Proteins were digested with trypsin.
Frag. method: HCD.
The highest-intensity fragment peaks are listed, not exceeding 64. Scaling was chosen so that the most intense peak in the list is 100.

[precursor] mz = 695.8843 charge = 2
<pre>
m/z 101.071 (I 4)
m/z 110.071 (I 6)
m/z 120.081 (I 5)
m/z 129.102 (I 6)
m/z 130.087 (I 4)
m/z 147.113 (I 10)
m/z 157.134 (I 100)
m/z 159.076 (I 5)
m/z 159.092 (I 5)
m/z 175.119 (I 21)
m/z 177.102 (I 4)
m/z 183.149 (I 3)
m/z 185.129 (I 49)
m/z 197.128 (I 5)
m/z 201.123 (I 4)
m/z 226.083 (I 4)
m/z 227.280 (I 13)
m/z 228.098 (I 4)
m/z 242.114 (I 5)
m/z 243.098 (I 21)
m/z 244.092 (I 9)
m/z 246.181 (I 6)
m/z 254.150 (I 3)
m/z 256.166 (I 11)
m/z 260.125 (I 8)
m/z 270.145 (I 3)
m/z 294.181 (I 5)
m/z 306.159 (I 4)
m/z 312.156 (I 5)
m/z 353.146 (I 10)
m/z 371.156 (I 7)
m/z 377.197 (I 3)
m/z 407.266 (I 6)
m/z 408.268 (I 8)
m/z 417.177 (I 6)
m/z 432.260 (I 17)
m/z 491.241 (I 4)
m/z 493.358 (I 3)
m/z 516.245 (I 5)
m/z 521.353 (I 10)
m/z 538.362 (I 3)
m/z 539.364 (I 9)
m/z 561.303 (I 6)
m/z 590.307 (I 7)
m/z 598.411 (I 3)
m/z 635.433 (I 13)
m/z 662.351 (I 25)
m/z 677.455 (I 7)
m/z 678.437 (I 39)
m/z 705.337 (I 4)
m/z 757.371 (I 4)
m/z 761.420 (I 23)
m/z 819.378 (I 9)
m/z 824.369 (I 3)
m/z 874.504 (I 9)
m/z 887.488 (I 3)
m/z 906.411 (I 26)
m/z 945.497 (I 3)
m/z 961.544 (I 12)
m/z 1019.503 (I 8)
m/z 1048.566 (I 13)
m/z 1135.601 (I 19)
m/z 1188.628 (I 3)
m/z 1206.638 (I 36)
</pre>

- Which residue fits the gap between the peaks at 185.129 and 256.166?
  The interval measures 71.037 and matches alanine (A), residue mass 71.037.

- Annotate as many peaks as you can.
    147.113 y1 +K
  246.181 y2 +V
  432.260 y3 +W
  561.303 y4 +E
  662.351 y5 +T
  761.420 y6 +V
  874.504 y7 +L
  961.544 y8 +S
  1048.566 y9 +S
  1135.601 y10 +S
  1206.638 y11 +A
  185.129 b2 +AI
  256.166 b3 +A
  129.102 y1-H2O
  130.087 y1-NH3
  1188.628 y11-H2O
  157.134 a2
  159.076 AS internal
  201.123 SL internal
  417.177 TEW internal
  516.245 VTEW internal
  159.092 Imm-W

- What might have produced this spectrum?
  1. AIASSSLVTEWVK (99%)

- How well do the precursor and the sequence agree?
  With a calculated m/z of 695.8825, the error comes to +2.6 ppm.

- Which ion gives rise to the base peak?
  Ion: a2. m/z: 157.134. Corresponds to the first 2 residues (AI), charge 1+, minus CO.

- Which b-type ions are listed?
  b2 and b3.